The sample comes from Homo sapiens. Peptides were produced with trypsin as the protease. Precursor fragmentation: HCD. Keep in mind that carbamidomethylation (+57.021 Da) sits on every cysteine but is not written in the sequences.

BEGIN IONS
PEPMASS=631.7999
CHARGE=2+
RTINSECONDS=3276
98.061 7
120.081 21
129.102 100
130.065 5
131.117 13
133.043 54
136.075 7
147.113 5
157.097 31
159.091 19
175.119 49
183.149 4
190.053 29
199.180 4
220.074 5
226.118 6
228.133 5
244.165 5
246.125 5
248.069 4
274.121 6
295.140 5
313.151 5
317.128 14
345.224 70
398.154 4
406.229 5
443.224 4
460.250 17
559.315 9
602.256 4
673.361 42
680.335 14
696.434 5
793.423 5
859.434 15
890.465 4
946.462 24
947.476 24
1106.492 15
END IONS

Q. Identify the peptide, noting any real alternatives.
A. [Carbamyl]-ICSWNVDGLR 99%

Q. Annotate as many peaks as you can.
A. 175.119 (y1 +R); 345.224 (y3 +GL); 460.250 (y4 +D); 559.315 (y5 +V); 673.361 (y6 +N); 859.434 (y7 +W); 946.462 (y8 +S); 1106.492 (y9 +C); 157.097 (b1 +[Carbamyl]-I); 317.128 (b2 +C); 443.224 (y4-NH3); 129.102 (a1); 220.074 (int CS-CO); 248.069 (int CS); 133.043 (imm. C(cam)); 159.091 (imm. W)

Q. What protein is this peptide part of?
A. DNA repair nuclease/redox regulator APEX1 (APEX1, P27695), residues 64 to 73.

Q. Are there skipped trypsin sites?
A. Zero.

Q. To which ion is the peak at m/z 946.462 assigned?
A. m/z 946.462 is assigned as y8, that is, the last 8 residues (SWNVDGLR), charge 1+.

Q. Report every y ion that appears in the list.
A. y1, y3, y4, y5, y6, y7, y8 and y9.